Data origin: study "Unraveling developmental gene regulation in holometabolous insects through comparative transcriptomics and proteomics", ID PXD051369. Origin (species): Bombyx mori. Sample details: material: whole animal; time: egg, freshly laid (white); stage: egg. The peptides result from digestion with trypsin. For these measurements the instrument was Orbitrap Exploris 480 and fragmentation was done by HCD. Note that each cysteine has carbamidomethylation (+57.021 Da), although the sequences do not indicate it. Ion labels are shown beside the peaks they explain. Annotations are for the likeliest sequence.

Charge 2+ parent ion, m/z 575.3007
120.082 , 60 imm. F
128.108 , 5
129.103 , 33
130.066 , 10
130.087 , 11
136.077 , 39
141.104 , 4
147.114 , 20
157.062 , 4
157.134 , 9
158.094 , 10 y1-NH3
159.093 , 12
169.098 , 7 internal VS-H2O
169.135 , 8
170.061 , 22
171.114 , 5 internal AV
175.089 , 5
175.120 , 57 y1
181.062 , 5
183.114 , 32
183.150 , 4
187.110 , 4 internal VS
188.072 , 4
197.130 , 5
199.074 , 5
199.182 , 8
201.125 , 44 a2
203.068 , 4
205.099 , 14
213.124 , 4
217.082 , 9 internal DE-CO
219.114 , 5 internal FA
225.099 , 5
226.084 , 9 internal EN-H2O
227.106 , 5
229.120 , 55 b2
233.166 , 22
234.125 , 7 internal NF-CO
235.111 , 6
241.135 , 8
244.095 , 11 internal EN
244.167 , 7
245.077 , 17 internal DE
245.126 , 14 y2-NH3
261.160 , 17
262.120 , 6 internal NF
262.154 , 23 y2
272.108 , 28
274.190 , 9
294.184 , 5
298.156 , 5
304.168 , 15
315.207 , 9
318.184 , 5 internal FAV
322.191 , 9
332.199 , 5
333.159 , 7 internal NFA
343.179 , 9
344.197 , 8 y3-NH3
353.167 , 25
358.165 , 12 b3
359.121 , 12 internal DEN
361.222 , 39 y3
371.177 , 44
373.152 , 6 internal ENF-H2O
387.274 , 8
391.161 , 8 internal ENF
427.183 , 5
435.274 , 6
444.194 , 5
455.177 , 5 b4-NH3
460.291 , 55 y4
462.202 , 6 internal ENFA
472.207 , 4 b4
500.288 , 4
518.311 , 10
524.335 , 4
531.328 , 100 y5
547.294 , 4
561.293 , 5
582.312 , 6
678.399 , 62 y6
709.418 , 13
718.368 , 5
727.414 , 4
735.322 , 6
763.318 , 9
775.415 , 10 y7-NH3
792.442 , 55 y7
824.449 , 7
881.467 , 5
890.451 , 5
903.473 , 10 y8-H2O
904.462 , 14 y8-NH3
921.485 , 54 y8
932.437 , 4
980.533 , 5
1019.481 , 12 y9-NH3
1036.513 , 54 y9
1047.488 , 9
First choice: LDENFAVVSR, 0.99
Calculated mass: 1148.5826 Da | Precursor error: +3.7 ppm | Share of listed intensity explained: 58% | Cleavages seen: 9 of 9 | Observed mass: 1148.587 Da